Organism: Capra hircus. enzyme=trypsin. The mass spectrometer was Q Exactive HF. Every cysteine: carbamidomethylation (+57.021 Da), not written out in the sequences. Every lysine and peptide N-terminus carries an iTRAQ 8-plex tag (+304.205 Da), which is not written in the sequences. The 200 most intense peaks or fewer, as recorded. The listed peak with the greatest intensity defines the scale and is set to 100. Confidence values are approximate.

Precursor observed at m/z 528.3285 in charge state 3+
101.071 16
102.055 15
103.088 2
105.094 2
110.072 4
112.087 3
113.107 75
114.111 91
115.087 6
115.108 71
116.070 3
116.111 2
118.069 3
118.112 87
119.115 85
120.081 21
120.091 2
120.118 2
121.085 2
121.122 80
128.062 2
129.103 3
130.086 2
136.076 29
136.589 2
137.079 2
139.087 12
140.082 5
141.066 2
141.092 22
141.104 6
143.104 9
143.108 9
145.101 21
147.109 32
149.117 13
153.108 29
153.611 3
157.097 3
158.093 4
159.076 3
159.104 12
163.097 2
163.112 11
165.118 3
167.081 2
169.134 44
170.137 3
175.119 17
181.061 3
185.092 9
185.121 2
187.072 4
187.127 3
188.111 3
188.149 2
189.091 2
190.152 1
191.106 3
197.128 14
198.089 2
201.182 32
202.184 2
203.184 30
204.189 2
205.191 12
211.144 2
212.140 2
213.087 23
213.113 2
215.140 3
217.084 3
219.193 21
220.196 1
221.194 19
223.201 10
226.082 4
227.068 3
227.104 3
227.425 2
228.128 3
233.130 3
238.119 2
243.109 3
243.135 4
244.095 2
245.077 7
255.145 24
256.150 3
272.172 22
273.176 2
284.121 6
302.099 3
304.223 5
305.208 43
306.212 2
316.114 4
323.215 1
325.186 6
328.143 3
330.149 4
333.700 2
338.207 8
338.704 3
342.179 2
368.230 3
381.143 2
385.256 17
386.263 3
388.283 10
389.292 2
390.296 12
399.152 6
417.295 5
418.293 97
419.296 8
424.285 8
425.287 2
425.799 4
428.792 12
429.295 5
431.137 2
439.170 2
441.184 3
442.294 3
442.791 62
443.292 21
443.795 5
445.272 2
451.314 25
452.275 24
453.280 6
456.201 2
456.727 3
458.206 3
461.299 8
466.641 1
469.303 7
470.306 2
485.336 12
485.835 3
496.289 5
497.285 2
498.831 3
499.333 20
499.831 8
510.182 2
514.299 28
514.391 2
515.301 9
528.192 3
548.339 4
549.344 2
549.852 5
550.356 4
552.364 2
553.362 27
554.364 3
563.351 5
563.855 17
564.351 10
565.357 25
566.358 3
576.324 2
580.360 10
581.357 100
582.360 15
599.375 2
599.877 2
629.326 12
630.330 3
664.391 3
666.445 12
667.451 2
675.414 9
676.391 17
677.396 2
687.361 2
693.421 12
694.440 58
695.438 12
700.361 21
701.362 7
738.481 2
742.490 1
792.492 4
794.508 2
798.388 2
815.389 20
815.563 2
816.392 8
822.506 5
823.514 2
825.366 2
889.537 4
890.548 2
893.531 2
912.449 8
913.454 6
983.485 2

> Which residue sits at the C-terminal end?
K = lysine.

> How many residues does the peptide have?
Its length is 8 residues.

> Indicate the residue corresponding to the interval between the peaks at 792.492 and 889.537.
They sit 97.045 apart, and that matches proline (P) (residue mass 97.053).

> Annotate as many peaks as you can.
y1 at 451.314, y2 at 565.357, y3 at 693.421, y4 at 792.492, y5 at 889.537, y5++ at 445.272, b1 at 418.293, b2 at 581.357, b3 at 694.440, y2-NH3 at 548.339, y3-NH3 at 676.391, y3-NH3++ at 338.704, b2-H2O at 563.351, a1 at 390.296, a2 at 553.362, a3 at 666.445, internal PVQ at 325.186, immonium Q at 101.071, immonium Y at 136.076, intact tag at 305.208, reporter ion at 113.107, reporter ion at 114.111, reporter ion at 115.108, reporter ion at 116.111, reporter ion at 118.112, reporter ion at 119.115, reporter ion at 120.118, reporter ion at 121.122, immonium Y iso1 at 137.079, intact tag iso1 at 306.212, b1 iso1 at 419.296, y2-NH3 iso1 at 549.344, a2 iso1 at 554.364, y2 iso1 at 566.358, b2 iso1 at 582.360, a3 iso1 at 667.451, y3-NH3 iso1 at 677.396, b3 iso1 at 695.438, y5 iso1 at 890.548

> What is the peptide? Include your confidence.
LYLPVQNK
Reliability: 0.99
Runners-up: n/a
Looks chimeric with: FKLEAPDADELPR [z=4] - y1 at 175.119, y2 at 272.172, y3 at 385.256, y4 at 514.299, y5 at 629.326, y6 at 700.361, y7 at 815.389